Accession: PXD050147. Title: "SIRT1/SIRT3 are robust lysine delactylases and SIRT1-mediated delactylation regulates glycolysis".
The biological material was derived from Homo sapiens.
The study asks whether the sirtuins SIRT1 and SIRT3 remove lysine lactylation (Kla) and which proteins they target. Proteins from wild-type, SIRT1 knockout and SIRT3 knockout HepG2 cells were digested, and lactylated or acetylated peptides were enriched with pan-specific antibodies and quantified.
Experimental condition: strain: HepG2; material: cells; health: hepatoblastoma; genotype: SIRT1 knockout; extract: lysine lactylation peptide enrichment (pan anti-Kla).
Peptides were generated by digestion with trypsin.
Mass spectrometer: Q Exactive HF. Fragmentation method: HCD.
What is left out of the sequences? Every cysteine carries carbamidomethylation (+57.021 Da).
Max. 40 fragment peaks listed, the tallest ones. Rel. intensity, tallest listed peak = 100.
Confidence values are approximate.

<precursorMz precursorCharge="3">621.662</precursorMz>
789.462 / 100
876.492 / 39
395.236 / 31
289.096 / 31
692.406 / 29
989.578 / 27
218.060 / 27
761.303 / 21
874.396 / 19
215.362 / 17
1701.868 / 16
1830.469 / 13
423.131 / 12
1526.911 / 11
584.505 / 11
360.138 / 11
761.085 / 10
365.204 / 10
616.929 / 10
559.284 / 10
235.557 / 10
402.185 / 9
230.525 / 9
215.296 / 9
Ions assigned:
mz,ion
692.406,y5+
789.462,y6+
395.236,y6++
876.492,y7+
989.578,y8+
218.060,b2+
289.096,b3+
402.185,b4+
761.303,b7+
874.396,b8+
Candidate peptides: {"GCALQCAILSPAFK(lac)VR": "75%"}
Measured neutral mass: 1861.964 Da